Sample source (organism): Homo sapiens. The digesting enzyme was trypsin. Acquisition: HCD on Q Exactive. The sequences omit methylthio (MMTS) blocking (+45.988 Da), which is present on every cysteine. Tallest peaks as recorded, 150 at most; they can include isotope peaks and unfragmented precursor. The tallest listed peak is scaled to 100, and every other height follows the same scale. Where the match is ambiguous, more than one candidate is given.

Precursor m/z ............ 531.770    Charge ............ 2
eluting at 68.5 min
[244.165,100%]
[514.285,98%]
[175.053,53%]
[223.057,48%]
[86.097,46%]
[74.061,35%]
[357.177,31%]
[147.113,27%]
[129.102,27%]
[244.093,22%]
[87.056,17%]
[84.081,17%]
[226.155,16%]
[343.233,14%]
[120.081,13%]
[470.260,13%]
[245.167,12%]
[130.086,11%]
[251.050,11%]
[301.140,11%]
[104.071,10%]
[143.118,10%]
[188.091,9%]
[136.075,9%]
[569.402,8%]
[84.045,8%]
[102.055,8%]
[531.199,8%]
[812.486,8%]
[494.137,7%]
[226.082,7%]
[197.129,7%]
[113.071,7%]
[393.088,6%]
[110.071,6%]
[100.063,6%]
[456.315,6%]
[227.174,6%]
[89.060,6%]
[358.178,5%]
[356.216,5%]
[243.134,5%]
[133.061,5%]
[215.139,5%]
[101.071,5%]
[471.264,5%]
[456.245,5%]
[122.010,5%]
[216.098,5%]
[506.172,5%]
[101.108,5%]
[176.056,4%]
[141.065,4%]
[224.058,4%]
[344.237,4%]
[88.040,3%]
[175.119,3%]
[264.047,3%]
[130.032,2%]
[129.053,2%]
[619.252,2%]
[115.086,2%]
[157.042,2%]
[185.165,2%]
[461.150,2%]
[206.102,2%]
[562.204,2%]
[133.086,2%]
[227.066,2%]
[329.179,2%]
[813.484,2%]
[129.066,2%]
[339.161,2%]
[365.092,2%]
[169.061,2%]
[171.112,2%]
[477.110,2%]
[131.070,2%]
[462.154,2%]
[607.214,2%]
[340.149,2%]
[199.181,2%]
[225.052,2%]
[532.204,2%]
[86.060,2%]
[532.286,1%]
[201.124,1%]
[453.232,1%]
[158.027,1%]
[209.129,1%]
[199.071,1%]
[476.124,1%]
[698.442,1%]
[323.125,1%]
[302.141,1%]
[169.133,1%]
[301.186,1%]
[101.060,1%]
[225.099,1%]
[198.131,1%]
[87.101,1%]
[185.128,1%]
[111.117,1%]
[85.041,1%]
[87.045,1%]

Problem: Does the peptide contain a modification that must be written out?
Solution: No modification to report.

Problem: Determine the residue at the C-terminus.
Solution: That is lysine (K).

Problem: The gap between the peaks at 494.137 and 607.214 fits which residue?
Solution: That is a gap of 113.077, so it matches leucine or isoleucine (L/I) (residue mass 113.084).

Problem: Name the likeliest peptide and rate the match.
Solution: TCNEIIVPK (0.99)

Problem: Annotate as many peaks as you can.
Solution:
147.113,y1 +K
244.165,y2 +P
343.233,y3 +V
456.315,y4 +I
569.402,y5 +I
698.442,y6 +E
812.486,y7 +N
251.050,b2 +TC
365.092,b3 +N
494.137,b4 +E
607.214,b5 +I
129.102,y1-H2O
130.086,y1-NH3
226.155,y2-H2O
476.124,b4-H2O
477.110,b4-NH3
74.061,a1
223.057,a2
356.216,int(EII)
357.177,int(NEI)
393.088,int(CNE)
470.260,int(NEII)
506.172,int(CNEI)
84.045,imm E-H2O
84.081,imm K-NH3
86.097,imm L/I
87.056,imm N
101.108,imm K
102.055,imm E
87.101,imm L/I isotope
224.058,a2 isotope
245.167,y2 isotope
344.237,y3 isotope
358.178,int(NEI) isotope
471.264,int(NEII) isotope
813.484,y7 isotope

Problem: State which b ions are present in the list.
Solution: b2, b3, b4 and b5.

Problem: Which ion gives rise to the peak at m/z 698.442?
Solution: m/z 698.442 is labelled y6, which refers to the last 6 residues (EIIVPK), charge 1+.